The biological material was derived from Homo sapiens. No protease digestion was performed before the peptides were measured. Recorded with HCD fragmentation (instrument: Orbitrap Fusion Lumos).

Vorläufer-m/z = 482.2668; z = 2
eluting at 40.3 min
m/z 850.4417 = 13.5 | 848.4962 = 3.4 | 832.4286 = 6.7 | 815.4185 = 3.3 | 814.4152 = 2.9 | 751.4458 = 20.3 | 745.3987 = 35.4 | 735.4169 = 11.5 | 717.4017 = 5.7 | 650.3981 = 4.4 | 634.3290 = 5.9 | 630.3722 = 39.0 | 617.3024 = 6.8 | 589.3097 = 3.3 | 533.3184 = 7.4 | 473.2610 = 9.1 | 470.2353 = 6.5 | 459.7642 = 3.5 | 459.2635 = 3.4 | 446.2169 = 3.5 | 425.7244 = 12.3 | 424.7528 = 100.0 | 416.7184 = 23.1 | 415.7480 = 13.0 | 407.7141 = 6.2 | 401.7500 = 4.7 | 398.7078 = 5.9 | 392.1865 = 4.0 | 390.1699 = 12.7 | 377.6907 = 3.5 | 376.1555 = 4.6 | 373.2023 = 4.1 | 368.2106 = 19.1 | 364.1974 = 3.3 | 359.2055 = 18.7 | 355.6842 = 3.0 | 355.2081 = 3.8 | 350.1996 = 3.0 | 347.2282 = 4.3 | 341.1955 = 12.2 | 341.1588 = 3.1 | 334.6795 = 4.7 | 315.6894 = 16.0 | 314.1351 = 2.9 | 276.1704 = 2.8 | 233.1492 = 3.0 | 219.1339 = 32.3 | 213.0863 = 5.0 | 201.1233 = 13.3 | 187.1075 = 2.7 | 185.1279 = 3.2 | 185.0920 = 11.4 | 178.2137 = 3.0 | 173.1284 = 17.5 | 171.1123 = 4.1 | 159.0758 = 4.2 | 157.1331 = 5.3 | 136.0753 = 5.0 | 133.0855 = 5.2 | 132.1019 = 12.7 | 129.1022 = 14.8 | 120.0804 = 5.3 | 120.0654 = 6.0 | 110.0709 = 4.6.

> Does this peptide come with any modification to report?
No, there is none to report.

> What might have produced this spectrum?
DPTRFKSI (confidence 99%)

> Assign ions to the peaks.
120.08: imm F, 132.10: y1, 185.09: a2, 201.12: y2-H2O, 213.09: b2, 219.13: y2, 276.17: internal-FK, 314.14: b3, 347.23: y3, 355.21: internal-PTR, 364.20: b6-H2O^2+, 373.20: b6^2+, 407.71: b7-H2O^2+, 415.75: y7-H2O^2+, 416.72: b7^2+, 424.75: y7^2+, 470.24: b4, 473.26: parent-H2O^2+, 533.32: internal-TRFK, 589.31: a5, 617.30: b5, 630.37: internal-PTRFK, 650.40: y5, 717.40: a6, 745.40: b6, 751.45: y6, 814.42: b7-H2O, 832.43: b7, 848.50: y7

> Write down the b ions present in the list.
b2, b3, b4, b5, b6 and b7.

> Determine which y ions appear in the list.
y1, y2, y3, y5, y6 and y7.